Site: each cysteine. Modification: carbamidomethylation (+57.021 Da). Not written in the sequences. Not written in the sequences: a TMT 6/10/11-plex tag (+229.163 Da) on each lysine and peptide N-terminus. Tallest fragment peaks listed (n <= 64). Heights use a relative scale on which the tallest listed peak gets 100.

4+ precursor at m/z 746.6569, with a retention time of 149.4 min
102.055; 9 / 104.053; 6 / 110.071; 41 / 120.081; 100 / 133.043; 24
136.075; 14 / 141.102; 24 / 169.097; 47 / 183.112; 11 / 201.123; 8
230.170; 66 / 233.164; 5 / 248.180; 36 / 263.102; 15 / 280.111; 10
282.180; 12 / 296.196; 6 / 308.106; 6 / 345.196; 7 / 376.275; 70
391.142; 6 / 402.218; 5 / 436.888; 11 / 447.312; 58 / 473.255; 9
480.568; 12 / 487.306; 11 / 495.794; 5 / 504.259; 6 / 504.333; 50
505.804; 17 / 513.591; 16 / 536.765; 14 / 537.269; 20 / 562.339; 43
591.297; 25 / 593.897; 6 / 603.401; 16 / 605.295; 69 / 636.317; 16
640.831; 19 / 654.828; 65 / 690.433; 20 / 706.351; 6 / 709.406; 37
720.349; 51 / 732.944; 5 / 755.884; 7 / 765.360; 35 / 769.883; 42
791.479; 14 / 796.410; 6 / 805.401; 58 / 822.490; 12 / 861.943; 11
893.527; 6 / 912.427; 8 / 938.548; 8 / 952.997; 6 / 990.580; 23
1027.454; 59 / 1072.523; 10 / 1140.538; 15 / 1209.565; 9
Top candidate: GDLSGHFEHVMVALVTAPALFDAK
Assignment confidence: 0.99
Modified residues: only the fixed ones | Matched intensity: 68%
Assignments:
102.055; 9 (immonium E) / 104.053; 6 (immonium M) / 110.071; 41 (immonium H) / 120.081; 100 (immonium F) / 133.043; 24 (?)
136.075; 14 (?) / 141.102; 24 (AP-CO internal) / 169.097; 47 (AP internal) / 183.112; 11 (LS-H2O internal) / 201.123; 8 (LS internal)
230.170; 66 (intact tag) / 233.164; 5 (?) / 248.180; 36 (?) / 263.102; 15 (FD internal) / 280.111; 10 (?)
282.180; 12 (PAL internal) / 296.196; 6 (?) / 308.106; 6 (?) / 345.196; 7 (?) / 376.275; 70 (y1)
391.142; 6 (?) / 402.218; 5 (b2) / 436.888; 11 (b10+++) / 447.312; 58 (y2) / 473.255; 9 (?)
480.568; 12 (b11+++) / 487.306; 11 (a3) / 495.794; 5 (y7++) / 504.259; 6 (?) / 504.333; 50 (?)
505.804; 17 (?) / 513.591; 16 (b12+++) / 536.765; 14 (b8++) / 537.269; 20 (b13+++) / 562.339; 43 (y3)
591.297; 25 (?) / 593.897; 6 (?) / 603.401; 16 (?) / 605.295; 69 (b9++) / 636.317; 16 (?)
640.831; 19 (?) / 654.828; 65 (b10++) / 690.433; 20 (?) / 706.351; 6 (?) / 709.406; 37 (y4)
720.349; 51 (b11++) / 732.944; 5 (?) / 755.884; 7 (?) / 765.360; 35 (?) / 769.883; 42 (b12++)
791.479; 14 (?) / 796.410; 6 (b6) / 805.401; 58 (b13++) / 822.490; 12 (y5) / 861.943; 11 (b14++)
893.527; 6 (y6) / 912.427; 8 (?) / 938.548; 8 (?) / 952.997; 6 (b16-H2O++) / 990.580; 23 (y7)
1027.454; 59 (?) / 1072.523; 10 (b8) / 1140.538; 15 (?) / 1209.565; 9 (?)
Probably mixed in: DAGYEFDICFTSVQK (3+, m/z 746.71): b3 473.255, y2 504.333, y3 603.401, b4 636.317, y4 690.433, b5 765.360, y5 791.479, b6 912.427, y6 938.548, b7 1027.454, b8 1140.538

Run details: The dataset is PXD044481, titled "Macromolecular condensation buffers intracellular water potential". The sample material stems from Mus musculus. Sample details: material: primary lung fibroblasts; tmt channels: control, hypoosmotic, hyperosmotic, low temperature, high temperature (duplicates) mixed in one run. The protease here was trypsin. Spectra from Q Exactive, fragmentation method HCD.